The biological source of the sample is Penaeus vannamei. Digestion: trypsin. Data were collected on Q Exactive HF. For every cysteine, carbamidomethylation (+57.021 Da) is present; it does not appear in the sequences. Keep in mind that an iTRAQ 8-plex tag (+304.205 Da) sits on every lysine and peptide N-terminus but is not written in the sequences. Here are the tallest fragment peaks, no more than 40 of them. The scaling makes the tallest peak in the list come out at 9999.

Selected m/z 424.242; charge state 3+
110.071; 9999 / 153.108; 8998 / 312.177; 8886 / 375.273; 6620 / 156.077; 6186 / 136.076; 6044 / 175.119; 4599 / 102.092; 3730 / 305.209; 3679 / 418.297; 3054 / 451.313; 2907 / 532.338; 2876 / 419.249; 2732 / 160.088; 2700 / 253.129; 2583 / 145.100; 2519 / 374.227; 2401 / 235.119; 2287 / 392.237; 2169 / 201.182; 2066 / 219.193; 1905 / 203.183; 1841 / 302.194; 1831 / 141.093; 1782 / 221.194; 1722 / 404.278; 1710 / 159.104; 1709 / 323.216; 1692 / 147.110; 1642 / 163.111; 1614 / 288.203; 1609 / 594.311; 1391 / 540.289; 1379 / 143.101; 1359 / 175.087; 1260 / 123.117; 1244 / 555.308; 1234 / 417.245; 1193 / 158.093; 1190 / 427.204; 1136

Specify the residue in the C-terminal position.
The residue is arginine (R).

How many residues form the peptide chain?
Its length is 8 residues.

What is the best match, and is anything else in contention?
* INAQLDHR 0.99

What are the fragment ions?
{"175.119": "y1", "312.177": "y2", "427.204": "y3", "540.289": "y4", "418.297": "b1", "532.338": "b2", "158.093": "y1-NH3", "110.071": "imm H"}

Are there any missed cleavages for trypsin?
Zero missed sites.